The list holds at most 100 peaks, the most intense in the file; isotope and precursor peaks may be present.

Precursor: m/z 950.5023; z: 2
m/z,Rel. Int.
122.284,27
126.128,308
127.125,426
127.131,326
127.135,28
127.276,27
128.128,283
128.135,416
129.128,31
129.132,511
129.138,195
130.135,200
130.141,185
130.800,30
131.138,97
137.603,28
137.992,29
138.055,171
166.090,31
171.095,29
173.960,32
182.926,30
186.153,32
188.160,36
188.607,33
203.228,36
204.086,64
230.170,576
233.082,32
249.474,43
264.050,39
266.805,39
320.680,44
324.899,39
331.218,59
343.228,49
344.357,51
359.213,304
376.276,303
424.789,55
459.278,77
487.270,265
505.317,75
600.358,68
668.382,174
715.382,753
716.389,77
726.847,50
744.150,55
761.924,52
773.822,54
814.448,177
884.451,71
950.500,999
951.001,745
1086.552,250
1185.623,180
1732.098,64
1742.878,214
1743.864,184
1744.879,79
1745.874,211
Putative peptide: (tmt)-EQLDVTTSEYEK(tmt)
Confidence in the match: 0.99
Matched intensity: 80%; Backbone bonds with an ion: 9 of 11; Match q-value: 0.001; Protein match: 60 kDa heat shock protein, mitochondrial (HSPD1, P10809); Protein positions: 376-387; Protein's organism: Homo sapiens; Termini: one end was not made by the enzyme; Residues whose order the peaks leave open: S8-E9
Peaks accounted for: 950.500 parent++, 715.382 b4, 951.001 parent++ 13C, 230.170 intact tag, 129.132 tag reporter, 127.125 tag reporter, 128.135 tag reporter, 127.131 tag reporter, 126.128 tag reporter, 359.213 b1, 376.276 y1, 128.128 tag reporter, 487.270 b2, 1086.552 y7, 130.135 tag reporter, 129.138 tag reporter, 130.141 tag reporter, 1185.623 y8, 814.448 b5, 668.382 y3, 131.138 tag reporter, 459.278 a2, 716.389 b4 13C, 505.317 y2, 884.451 y5, 600.358 b3, 331.218 a1, 129.128 tag reporter, 127.135 tag reporter

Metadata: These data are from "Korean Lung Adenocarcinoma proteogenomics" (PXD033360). The sample under study is from Homo sapiens. Recorded for this sample: material: lung tissue; clinical group: never-smoker lung adenocarcinoma without EGFR or ALK alteration; extract: tryptic peptides, high-pH reversed-phase fraction, global proteome; fraction: 15. The protease used was trypsin. Mass spectrometer: Q Exactive. Fragmentation method: HCD.